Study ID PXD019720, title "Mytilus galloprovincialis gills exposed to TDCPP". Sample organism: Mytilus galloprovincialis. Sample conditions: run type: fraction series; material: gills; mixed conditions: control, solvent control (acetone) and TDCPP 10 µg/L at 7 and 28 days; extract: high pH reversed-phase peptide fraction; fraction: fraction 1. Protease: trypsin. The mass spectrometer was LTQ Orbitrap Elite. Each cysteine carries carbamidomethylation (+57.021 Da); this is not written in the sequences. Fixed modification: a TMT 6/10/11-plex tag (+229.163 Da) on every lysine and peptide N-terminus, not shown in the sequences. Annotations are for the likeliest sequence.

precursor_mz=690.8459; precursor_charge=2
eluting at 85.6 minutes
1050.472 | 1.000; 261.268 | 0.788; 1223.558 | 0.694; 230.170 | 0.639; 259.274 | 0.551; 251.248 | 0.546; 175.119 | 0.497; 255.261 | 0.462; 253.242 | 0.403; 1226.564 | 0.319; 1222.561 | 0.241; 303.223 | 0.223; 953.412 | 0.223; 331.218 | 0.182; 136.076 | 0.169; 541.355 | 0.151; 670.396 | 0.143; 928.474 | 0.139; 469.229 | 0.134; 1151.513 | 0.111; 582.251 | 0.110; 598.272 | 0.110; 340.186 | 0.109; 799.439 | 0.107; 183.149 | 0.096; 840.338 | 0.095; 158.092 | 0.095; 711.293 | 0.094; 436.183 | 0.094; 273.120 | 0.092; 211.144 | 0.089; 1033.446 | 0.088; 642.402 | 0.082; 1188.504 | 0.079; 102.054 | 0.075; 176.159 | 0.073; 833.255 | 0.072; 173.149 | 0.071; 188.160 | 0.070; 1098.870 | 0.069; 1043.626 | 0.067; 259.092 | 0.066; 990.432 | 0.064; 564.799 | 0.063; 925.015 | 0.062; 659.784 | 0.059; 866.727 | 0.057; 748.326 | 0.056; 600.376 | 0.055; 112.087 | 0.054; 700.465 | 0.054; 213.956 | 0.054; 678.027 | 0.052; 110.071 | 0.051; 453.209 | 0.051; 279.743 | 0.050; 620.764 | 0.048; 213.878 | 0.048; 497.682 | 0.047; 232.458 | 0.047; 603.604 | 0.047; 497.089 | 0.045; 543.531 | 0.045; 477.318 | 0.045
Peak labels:
- y1 +R, 175.12
- y3 +YD, 453.21
- y4 +E, 582.25
- y5 +E, 711.29
- y6 +E, 840.34
- y7 +L, 953.41
- y8 +P, 1050.47
- b1 +T, 331.22
- b3 +PL, 541.36
- b4 +E, 670.40
- b5 +E, 799.44
- b6 +E, 928.47
- y1-NH3, 158.09
- y2-NH3, 273.12
- y3-NH3, 436.18
- y8-NH3, 1033.45
- a1, 303.22
- a4, 642.40
- int. PLE, 340.19
- int. PLEE, 469.23
- int. PLEEE, 598.27
- imm. E, 102.05
- imm. R-NH3, 112.09
- imm. Y, 136.08
- tag ion, 230.17
Best match: TPLEEEYDR
Confidence: firm
Modified residues: only the fixed ones | Monoisotopic mass: 1379.6772 Da | Error: +0.1 ppm | Share of listed intensity explained: 45% | Protein's organism: Mytilus galloprovincialis | Observed mass: 1379.677 Da